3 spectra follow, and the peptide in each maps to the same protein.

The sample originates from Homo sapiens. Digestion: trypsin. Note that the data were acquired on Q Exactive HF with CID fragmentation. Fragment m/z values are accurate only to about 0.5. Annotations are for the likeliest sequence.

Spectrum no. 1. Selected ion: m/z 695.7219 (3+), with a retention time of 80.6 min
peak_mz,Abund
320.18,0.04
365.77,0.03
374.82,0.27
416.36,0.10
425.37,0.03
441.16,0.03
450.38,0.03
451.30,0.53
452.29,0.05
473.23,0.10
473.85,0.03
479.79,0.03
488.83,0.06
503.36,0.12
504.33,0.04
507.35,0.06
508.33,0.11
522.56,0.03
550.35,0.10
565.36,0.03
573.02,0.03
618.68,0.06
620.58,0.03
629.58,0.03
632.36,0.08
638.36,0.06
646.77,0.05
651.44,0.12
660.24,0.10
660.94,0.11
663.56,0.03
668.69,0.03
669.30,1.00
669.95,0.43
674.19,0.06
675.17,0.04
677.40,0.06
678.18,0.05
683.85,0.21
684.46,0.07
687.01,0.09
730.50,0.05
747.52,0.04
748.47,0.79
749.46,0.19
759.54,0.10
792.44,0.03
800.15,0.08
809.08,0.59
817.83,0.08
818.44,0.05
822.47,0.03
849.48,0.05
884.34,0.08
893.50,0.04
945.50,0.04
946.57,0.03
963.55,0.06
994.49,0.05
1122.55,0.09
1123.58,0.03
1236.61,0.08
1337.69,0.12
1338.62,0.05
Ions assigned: y1 451.30; y2 550.35; y3 651.44; y4 748.47; y4^2 374.82; y5 849.48; y5^2 425.37; y6 963.55; b3 632.36; b4 792.44; b5 893.50; b6 994.49; b7 1122.55; b8 1236.61; b9 1337.69; b9^2 669.30; y4-H2O 730.50; y6-H2O^2 473.23; b6-H2O^2 488.83; b9-H2O^2 660.24; b11-H2O^2 759.54; b12-H2O^2 809.08; y1 M+1 452.29; y4 M+1 749.46; b7 M+1 1123.58; b9 M+1 1338.62
Best candidate: (+304.21)-EVVC(+57.02)TTQNTPTVK(+304.21)
Confidence: 0.99

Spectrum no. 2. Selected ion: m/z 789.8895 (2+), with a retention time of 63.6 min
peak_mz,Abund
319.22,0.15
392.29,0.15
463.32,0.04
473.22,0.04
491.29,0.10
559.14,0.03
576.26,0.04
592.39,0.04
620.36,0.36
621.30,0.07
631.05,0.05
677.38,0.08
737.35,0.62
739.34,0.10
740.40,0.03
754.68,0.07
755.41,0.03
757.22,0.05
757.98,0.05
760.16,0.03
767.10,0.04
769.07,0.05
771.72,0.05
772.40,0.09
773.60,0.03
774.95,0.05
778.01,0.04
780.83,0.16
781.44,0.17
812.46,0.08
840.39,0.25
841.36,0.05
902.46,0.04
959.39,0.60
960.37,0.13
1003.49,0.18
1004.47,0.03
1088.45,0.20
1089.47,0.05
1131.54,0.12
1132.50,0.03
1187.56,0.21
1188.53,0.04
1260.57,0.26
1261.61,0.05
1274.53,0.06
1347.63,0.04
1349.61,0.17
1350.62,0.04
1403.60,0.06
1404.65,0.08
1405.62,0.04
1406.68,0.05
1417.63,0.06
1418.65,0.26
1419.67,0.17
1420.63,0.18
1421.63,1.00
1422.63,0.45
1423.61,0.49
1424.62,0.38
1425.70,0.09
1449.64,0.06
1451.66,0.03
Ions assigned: y3 319.22; y5 576.26; y6 739.34; y7 902.46; y8 959.39; y9 1088.45; y10 1187.56; b1 392.29; b2 491.29; b3 620.36; b4 677.38; b5 840.39; b6 1003.49; b7 1131.54; b8 1260.57; b9 1347.63; b10 1404.65; y5-NH3 559.14; b2-H2O 473.22; a2 463.32; a3 592.39; a5 812.46; precursor-H2O^2 780.83; b3 M+1 621.30; y6 M+1 740.40; b5 M+1 841.36; y8 M+1 960.37; b6 M+1 1004.47; y9 M+1 1089.47; b7 M+1 1132.50; y10 M+1 1188.53; b8 M+1 1261.61; b10 M+1 1405.62
Best candidate: (+304.21)-SVEGYYQESGR
Confidence: 0.99

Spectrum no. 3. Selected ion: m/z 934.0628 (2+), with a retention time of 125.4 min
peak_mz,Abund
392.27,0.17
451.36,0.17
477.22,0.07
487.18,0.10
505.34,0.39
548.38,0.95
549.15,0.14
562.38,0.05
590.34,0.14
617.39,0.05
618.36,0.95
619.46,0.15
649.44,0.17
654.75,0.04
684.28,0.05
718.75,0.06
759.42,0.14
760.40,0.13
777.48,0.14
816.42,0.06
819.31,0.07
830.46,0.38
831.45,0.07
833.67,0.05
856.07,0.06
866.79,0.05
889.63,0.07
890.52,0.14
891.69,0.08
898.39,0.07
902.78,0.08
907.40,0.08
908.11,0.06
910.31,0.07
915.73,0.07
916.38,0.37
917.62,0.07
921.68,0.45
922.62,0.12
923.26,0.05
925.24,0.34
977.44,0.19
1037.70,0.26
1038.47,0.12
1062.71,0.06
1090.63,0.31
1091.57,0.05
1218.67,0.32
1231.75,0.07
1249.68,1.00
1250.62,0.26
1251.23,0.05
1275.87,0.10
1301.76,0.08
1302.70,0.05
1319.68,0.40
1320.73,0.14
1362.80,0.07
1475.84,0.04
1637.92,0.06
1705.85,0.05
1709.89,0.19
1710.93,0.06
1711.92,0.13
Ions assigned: y1 451.36; y2 548.38; y3 649.44; y4 777.48; y5 890.52; y6 1037.70; y8 1249.68; y9 1362.80; y10 1475.84; b1 392.27; b2 505.34; b3 618.36; b5 830.46; b6 977.44; b7 1090.63; b8 1218.67; b9 1319.68; y4-H2O 759.42; y8-H2O 1231.75; b2-H2O 487.18; b9-H2O 1301.76; a2 477.22; a3 590.34; a7 1062.71; precursor-H2O^2 925.24; b3 M+1 619.46; b5 M+1 831.45; y5 M+1 891.69; b7 M+1 1091.57; y8 M+1 1250.62; b9 M+1 1320.73
Best candidate: (+304.21)-SLLPDFLQTPK(+304.21)
Confidence: 0.99

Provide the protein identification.
RecQ-like DNA helicase BLM (BLM, P54132).

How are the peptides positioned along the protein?
SLLPDFLQTPK (106-116), EVVCTTQNTPTVK (117-129), SVEGYYQESGR (969-979).

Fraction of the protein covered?
35 of 1417 residues; coverage 2%.